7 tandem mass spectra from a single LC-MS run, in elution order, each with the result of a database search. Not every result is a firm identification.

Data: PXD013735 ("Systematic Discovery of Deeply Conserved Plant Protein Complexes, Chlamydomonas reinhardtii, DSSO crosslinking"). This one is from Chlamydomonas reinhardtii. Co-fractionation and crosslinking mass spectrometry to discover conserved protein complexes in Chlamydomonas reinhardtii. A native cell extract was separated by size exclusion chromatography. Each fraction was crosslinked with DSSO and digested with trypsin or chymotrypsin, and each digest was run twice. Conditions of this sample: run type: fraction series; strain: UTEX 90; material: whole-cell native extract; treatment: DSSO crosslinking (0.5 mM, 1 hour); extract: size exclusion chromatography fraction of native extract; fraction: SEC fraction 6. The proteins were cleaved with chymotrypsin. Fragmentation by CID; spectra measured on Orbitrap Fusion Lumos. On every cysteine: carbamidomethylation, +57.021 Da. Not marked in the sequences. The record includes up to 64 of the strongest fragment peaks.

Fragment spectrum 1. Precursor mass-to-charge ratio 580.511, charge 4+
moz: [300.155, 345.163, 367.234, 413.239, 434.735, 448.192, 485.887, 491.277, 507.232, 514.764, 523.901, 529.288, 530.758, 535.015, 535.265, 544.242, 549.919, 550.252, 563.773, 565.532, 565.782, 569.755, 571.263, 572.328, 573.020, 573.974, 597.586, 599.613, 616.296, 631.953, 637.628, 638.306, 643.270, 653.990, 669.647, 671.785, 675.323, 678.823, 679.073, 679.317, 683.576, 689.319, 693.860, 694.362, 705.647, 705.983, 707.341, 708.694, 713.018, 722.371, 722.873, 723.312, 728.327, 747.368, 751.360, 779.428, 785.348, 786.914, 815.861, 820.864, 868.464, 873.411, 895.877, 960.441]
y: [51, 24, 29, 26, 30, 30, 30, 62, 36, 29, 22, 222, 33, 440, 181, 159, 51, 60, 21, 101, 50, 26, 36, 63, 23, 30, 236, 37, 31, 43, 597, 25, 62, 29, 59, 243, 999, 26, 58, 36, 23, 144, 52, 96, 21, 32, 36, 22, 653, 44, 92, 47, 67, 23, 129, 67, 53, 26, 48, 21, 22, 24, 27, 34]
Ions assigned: 529.288 y4 | 689.319 y5 +C | 345.163 y5^2 | 815.861 b14^2 | 544.242 b14^3 | 895.877 b15^2 +C | 597.586 b15^3 | 705.647 b18^3 +PRA | 705.983 b18^3 M+1
Top candidate: M[+15.9949]VKPDREPCVGCGQCPRAW (tentative, 60%)

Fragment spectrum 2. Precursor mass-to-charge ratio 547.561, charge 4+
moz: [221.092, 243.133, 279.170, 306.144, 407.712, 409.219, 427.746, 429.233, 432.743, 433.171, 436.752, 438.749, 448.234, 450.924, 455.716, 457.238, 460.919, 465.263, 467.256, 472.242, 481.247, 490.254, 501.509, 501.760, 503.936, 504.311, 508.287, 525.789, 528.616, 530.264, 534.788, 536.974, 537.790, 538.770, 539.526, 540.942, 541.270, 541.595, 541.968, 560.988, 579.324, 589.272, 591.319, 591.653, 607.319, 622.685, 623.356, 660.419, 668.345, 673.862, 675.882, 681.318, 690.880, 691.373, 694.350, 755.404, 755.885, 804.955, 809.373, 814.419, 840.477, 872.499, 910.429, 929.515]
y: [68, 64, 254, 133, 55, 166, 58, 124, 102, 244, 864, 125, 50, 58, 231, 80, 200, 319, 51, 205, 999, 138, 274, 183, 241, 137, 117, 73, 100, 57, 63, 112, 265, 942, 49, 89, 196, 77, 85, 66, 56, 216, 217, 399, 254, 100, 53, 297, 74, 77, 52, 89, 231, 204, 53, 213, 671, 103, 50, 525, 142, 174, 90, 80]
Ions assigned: 409.219 y3 +ARY | 508.287 y4 +V | 579.324 y5 +A | 694.350 y6 +D | 673.862 y12^2 | 804.955 b14^2 | 536.974 b14^3 | 840.477 b15^2 +A | 538.770 y10-NH3^2
Top candidate: KIKETQLPRIQASDAVARY (good, 90%)
Molecular formula: C96H163N29O29 | Intensity explained: 15% | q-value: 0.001 | Source protein: DNA-directed RNA polymerases I, II, and III subunit RPABC1 (CHLRE_09g403219v5, A0A2K3DF68) | Position in protein: 156-174

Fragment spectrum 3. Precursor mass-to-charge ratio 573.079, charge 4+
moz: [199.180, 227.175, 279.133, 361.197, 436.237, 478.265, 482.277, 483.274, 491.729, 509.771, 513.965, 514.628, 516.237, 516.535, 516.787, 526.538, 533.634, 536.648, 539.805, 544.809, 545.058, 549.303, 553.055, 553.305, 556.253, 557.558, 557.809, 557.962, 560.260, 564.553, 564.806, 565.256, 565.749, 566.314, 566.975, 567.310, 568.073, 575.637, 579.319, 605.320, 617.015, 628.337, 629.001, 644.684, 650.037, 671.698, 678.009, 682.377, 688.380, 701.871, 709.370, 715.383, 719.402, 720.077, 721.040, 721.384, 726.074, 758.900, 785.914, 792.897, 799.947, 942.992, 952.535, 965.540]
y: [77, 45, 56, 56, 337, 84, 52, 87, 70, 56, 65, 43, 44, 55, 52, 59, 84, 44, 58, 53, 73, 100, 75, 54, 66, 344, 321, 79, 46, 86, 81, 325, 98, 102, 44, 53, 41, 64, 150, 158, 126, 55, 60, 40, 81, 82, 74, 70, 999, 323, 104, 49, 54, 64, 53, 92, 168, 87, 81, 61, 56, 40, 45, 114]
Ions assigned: 482.277 y13^3 | 799.947 y15^2 +PG | 533.634 y15^3 | 579.319 y16^3 +H | 617.015 y17^3 +L | 650.037 y18^3 +V | 688.380 y19^3 +D | 516.535 y19^4 | 726.074 y20^3 +I | 544.809 y20^4 | 227.175 b2 +II | 720.077 b20^3 | 965.540 y18-H2O^2 | 199.180 a2 | 516.787 y19^4 M+1 | 545.058 y20^4 M+1
Top candidate: IIDVLHPGRANVSKSELAEKL (good, 90%)
Molecular formula: C101H173N29O31 | Intensity explained: 33% | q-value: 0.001 | Source protein: 40S ribosomal protein S24 (CHLRE_10g456200v5, A8I0I1) | Position in protein: 25-45

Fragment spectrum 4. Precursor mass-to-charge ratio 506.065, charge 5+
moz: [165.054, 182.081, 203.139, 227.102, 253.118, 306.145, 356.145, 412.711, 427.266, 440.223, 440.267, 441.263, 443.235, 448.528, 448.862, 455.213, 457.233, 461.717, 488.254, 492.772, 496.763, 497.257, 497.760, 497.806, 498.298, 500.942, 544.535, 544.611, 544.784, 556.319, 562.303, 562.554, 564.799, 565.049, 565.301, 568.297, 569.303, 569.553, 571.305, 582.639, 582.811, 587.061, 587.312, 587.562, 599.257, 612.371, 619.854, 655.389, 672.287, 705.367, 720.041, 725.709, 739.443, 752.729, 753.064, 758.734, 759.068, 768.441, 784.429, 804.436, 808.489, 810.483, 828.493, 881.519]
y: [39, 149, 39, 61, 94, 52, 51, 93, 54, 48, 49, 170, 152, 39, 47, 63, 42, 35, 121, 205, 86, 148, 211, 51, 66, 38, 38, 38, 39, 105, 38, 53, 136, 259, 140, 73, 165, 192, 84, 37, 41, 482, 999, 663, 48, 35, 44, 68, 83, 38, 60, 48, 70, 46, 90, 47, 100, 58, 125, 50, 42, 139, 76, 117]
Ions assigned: 182.081 y1 +Y | 253.118 y2 +A | 705.367 b6 | 457.233 b8^2 +HA | 619.854 b11^2 +VII | 544.611 b14^3 +YDD | 725.709 b19^3 | 758.734 b20^3 +V | 412.711 b7-H2O^2 | 497.760 b9-H2O^2 | 759.068 b20^3 M+1
Top candidate: FRDTGKHAVIIYDDLSKQSVAY (good, 90%)
Molecular formula: C114H176N30O35 | Intensity explained: 13% | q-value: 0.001 | Source protein: ATP synthase subunit alpha (atpA, Q96550) | Position in protein: 320-341

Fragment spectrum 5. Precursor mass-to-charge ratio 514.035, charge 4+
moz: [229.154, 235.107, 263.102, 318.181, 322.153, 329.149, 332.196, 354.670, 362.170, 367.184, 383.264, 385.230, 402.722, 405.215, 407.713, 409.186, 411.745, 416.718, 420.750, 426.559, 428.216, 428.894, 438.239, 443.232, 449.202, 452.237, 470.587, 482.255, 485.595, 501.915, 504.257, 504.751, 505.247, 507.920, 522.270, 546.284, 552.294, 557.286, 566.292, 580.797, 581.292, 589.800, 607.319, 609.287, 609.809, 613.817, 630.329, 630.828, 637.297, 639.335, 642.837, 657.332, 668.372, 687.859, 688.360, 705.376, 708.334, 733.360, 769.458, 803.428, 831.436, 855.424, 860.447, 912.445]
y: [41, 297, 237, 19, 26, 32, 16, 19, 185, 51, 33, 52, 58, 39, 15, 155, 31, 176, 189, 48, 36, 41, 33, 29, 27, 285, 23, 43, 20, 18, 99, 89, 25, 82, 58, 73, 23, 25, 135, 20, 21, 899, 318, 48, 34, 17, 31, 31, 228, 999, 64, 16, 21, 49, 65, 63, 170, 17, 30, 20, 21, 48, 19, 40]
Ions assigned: 607.319 y11^2 | 405.215 y11^3 | 642.837 y12^2 +A | 428.894 y12^3 | 485.595 y14^3 +GL | 769.458 b7 | 385.230 b7^2 | 420.750 b8^2 +A | 411.745 b8-H2O^2
Top candidate: RVLTEGLAPSVAHLDRGVY (tentative, 60%)

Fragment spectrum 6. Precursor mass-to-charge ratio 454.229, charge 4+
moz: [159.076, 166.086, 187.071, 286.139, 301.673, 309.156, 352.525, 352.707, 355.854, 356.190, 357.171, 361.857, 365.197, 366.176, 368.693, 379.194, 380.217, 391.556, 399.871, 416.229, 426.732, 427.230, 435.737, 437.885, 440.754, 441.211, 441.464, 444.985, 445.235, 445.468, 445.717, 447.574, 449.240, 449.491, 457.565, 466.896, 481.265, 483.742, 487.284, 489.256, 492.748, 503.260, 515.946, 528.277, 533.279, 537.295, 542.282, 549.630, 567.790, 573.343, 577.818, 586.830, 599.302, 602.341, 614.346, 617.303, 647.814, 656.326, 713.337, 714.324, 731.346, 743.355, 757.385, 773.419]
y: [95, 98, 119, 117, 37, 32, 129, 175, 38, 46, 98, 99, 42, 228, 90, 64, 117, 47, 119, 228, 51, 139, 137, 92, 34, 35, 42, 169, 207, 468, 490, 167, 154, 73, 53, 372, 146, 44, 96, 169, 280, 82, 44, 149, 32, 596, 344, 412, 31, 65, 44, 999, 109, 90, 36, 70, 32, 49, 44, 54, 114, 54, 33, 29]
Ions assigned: 166.086 y1 +F | 416.229 y3 +LH | 503.260 y4 +S | 617.303 y5 +N | 309.156 y5^2 | 731.346 y6 +N | 366.176 y6^2 | 492.748 b10^2 | 542.282 b11^2 +V | 361.857 b11^3 | 599.302 b12^2 +N | 399.871 b12^3 | 656.326 b13^2 +N | 437.885 b13^3 | 466.896 b14^3 +S | 713.337 y6-H2O | 714.324 y6-NH3 | 357.171 y6-H2O^2 | 483.742 b10-H2O^2 | 533.279 b11-H2O^2 | 647.814 b13-NH3^2
Top candidate: GAGHKGLFDTVNNSLHF (good, 90%)
Molecular formula: C81H120N24O24 | Intensity explained: 29% | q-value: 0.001 | Source protein: Photosystem I P700 chlorophyll a apoprotein A2 (psaB, P09144) | Position in protein: 317-333

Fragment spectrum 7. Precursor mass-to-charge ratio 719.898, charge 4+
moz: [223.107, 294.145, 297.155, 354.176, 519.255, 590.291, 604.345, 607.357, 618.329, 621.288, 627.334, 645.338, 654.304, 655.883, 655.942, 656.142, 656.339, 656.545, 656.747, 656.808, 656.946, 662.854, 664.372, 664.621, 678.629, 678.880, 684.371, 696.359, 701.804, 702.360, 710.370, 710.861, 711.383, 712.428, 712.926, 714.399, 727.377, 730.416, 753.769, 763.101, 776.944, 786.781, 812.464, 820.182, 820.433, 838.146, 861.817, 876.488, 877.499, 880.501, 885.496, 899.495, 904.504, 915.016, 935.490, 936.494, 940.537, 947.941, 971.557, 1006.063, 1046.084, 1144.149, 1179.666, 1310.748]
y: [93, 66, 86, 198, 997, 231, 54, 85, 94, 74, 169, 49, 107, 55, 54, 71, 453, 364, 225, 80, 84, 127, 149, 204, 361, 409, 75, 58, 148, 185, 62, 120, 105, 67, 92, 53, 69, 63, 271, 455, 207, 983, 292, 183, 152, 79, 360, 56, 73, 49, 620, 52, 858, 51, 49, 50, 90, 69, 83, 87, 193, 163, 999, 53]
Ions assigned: 223.107 y2 +GF | 294.145 y3 +A | 519.255 y6 +PGA | 590.291 y7 +A | 627.334 y14^2 | 662.854 y15^2 +A | 727.377 y16^2 +E | 940.537 b9 | 1310.748 b12 +LKE | 655.883 b12^2 | 712.428 b13^2 +I | 776.944 b14^2 +E | 812.464 b15^2 +A | 876.488 b17^2 +GA | 1046.084 b20^2 +KPN | 1144.149 b22^2 +PV | 763.101 b22^3 | 1179.666 b23^2 +A | 786.781 b23^3 | 838.146 b25^3 +PG | 861.817 b26^3 +A | 885.496 b27^3 +A | 904.504 b28^3 +G | 297.155 APGA internal | 354.176 PGAAG internal | 712.926 b13^2 M+1
Top candidate: LLADVVVTELKEIEAGAKPNPVAPGAAGF (good, 90%)
Molecular formula: C131H214N32O40 | Intensity explained: 61% | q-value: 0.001